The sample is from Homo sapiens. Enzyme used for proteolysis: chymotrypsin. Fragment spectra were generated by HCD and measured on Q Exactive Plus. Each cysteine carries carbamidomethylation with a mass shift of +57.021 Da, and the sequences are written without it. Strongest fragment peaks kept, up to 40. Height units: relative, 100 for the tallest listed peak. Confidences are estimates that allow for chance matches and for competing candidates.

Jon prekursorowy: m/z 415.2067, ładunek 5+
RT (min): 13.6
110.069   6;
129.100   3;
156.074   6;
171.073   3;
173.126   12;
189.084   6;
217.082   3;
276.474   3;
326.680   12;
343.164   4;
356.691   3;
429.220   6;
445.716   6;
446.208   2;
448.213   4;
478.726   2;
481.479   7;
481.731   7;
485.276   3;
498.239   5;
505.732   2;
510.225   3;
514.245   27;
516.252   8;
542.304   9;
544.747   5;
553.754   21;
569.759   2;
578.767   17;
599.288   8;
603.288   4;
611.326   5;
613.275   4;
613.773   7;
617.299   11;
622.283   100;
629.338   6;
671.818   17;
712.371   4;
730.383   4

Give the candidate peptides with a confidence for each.
LARGSGSTVSEAECRRAQH
Reliability: 99%
Competing matches: -

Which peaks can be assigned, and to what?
{"110.069": "H immonium", "156.074": "y1", "217.082": "internal SE", "276.474": "y6(3+)", "343.164": "y8(3+)", "356.691": "b8-H2O(2+)", "448.213": "y11(3+)", "478.726": "y7(2+)", "505.732": "y8-NH3(2+)", "514.245": "y8(2+)", "542.304": "b6", "569.759": "y9-H2O(2+)", "578.767": "y9(2+)", "611.326": "b7-H2O", "613.275": "y10-H2O(2+)", "613.773": "y10-NH3(2+)", "622.283": "y10(2+)", "629.338": "b7", "671.818": "y11(2+)", "712.371": "b8-H2O", "730.383": "b8"}